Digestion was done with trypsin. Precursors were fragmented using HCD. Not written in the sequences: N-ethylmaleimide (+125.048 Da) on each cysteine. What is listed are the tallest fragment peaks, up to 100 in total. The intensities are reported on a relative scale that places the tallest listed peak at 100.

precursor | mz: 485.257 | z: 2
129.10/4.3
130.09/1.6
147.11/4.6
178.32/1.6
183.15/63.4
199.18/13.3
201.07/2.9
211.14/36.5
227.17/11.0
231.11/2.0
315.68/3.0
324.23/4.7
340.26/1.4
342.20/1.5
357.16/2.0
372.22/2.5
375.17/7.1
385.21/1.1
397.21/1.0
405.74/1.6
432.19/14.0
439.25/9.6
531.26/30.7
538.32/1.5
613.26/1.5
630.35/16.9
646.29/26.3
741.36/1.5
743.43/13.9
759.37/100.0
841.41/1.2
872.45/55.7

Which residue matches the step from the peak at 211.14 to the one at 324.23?
Between the peaks lies a gap of 113.09, matching leucine or isoleucine (L/I), for which the residue mass is 113.08.

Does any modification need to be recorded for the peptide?
No reportable modification.

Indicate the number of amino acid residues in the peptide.
The peptide is 8 residues long.

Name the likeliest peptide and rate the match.
PLLDVGCK, secure

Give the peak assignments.
y1	147.11
y2	375.17
y3	432.19
y4	531.26
y5	646.29
y6	759.37
y7	872.45
b2	211.14
b3	324.23
b4	439.25
b5	538.32
y1-H2O	129.10
y1-NH3	130.09
y2-H2O	357.16
y6-H2O	741.36
a2	183.15
internal LL-CO	199.18
internal LL	227.17
internal LLD	342.20
internal LDVG	385.21

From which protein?
E3 ubiquitin ligase complex SCF subunit (B0I71DRAFT_134563, A0A1H6Q4G9, Yarrowia lipolytica), residues 113 to 120 (other genes whose proteins hold it: 3).

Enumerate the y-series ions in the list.
y1, y2, y3, y4, y5, y6 and y7.

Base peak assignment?
Ion: y6. m/z: 759.37. Corresponds to the last 6 residues (LDVGCK), charge 1+.